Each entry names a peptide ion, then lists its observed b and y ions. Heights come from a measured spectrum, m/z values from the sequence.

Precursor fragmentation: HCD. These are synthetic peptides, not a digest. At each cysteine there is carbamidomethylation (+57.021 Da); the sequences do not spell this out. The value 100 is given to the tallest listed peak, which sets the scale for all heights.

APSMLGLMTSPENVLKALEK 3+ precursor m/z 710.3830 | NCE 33
147.11=27 = y(1);
169.10=38 = b(2);
256.13=51 = b(3);
276.16=23 = y(2);
387.17=31 = b(4);
389.24=17 = y(3);
400.77=2 = y(7)(2+);
457.79=12 = y(8)(2+);
460.28=39 = y(4);
500.25=22 = b(5);
522.31=3 = y(9)(2+);
557.28=12 = b(6);
570.83=100 = y(10)(2+);
588.37=38 = y(5);
614.35=40 = y(11)(2+);
664.87=29 = y(12)(2+);
670.36=29 = b(7);
701.46=50 = y(6);
730.39=47 = y(13)(2+);
786.94=16 = y(14)(2+);
800.52=14 = y(7);
801.40=11 = b(8);
815.45=66 = y(15)(2+);
871.99=28 = y(16)(2+);
902.45=4 = b(9);
914.57=30 = y(8);
937.51=10 = y(17)(2+);
981.03=21 = y(18)(2+);
989.48=6 = b(10);
1029.55=1 = y(19)(2+);
1043.61=14 = y(9);
1140.66=88 = y(10);
1215.57=2 = b(12);
1227.69=34 = y(11);
1328.74=26 = y(12);
1459.78=12 = y(13);
1572.87=1 = y(14);
1629.89=1 = y(15)

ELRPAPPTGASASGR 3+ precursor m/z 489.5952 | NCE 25
175.12=3 = y(1);
232.14=3 = y(2);
239.12=3 = y(5)(2+);
274.64=1 = y(6)(2+);
284.17=6 = b(5)(2+);
319.17=15 = y(3);
332.69=28 = b(6)(2+);
381.22=10 = b(7)(2+);
390.21=24 = y(4);
399.24=6 = b(3);
402.20=4 = y(9)(2+);
431.74=8 = b(8)(2+);
450.73=24 = y(10)(2+);
460.25=7 = b(9)(2+);
477.24=61 = y(5);
495.77=11 = b(10)(2+);
548.28=18 = y(6);
567.32=100 = b(5);
605.30=45 = y(7);
612.83=3 = y(13)(2+);
664.38=6 = b(6);
706.35=19 = y(8);
803.40=19 = y(9);
862.48=8 = b(8);
919.50=8 = b(9);
990.54=3 = b(10)

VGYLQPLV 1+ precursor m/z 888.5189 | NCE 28
231.17=18 = y(2);
320.16=100 = b(3);
328.22=89 = y(3);
433.24=61 = b(4);
456.28=22 = y(4);
561.30=87 = b(5);
569.37=1 = y(5);
658.36=9 = b(6);
771.44=15 = b(7)

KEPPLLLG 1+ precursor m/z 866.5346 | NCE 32
258.14=1 = b(2);
355.20=2 = b(3);
512.34=6 = y(5);
565.33=4 = b(5);
609.40=100 = y(6);
678.42=9 = b(6);
791.50=8 = b(7)

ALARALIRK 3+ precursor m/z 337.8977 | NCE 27
185.13=3 = b(2);
378.76=2 = y(6)(2+);
412.27=1 = b(4);
414.28=100 = y(7)(2+);
416.30=3 = y(3);
470.82=54 = y(8)(2+);
600.42=2 = y(5)

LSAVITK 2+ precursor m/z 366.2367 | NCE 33
147.11=41 = y(1);
201.12=20 = b(2);
248.16=100 = y(2);
272.16=4 = b(3);
361.24=47 = y(3);
371.23=13 = b(4);
460.31=19 = y(4);
531.35=28 = y(5);
618.38=62 = y(6)

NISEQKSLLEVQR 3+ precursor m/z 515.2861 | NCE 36
175.12=20 = y(1);
228.13=17 = b(2);
303.18=11 = y(2);
315.17=2 = b(3);
402.25=32 = y(3);
486.80=8 = y(8)(2+);
531.29=54 = y(4);
550.82=2 = y(9)(2+);
615.35=2 = y(10)(2+);
644.37=56 = y(5);
658.86=17 = y(11)(2+);
715.40=1 = y(12)(2+);
757.46=37 = y(6);
787.39=3 = b(7);
844.49=100 = y(7);
972.58=30 = y(8);
1100.64=7 = y(9)

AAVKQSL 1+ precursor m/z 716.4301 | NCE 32
132.10=6 = y(1);
143.08=12 = b(2);
219.13=2 = y(2);
242.15=31 = b(3);
347.19=16 = y(3);
370.24=25 = b(4);
475.29=79 = y(4);
498.30=100 = b(5);
574.36=26 = y(5);
585.34=32 = b(6);
645.39=4 = y(6)

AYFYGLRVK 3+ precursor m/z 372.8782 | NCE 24
147.11=4 = y(1);
235.11=11 = b(2);
286.70=4 = y(5)(2+);
368.23=30 = y(6)(2+);
402.28=4 = y(3);
441.76=81 = y(7)(2+);
515.37=5 = y(4);
523.30=21 = y(8)(2+);
572.39=100 = y(5);
735.45=51 = y(6);
882.52=5 = y(7)

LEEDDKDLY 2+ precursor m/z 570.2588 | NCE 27
182.08=66 = y(1);
243.13=85 = b(2);
295.17=4 = y(2);
372.18=6 = b(3);
410.19=1 = y(3);
423.18=5 = b(7)(2+);
479.72=3 = b(8)(2+);
487.20=3 = b(4);
538.29=10 = y(4);
602.23=2 = b(5);
653.31=14 = y(5);
730.33=3 = b(6);
768.34=25 = y(6);
845.35=39 = b(7);
897.38=100 = y(7);
958.44=35 = b(8);
1026.43=36 = y(8)

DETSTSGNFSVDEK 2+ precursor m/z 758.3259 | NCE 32
147.11=12 = y(1);
245.08=100 = b(2);
276.16=21 = y(2);
346.12=30 = b(3);
391.18=38 = y(3);
433.16=4 = b(4);
490.25=16 = y(4);
542.25=3 = y(10)(2+);
577.28=35 = y(5);
724.35=18 = y(6);
792.30=1 = b(8);
838.39=11 = y(7);
895.42=44 = y(8);
939.37=2 = b(9);
982.45=59 = y(9);
1083.50=41 = y(10);
1170.53=36 = y(11);
1271.57=16 = y(12)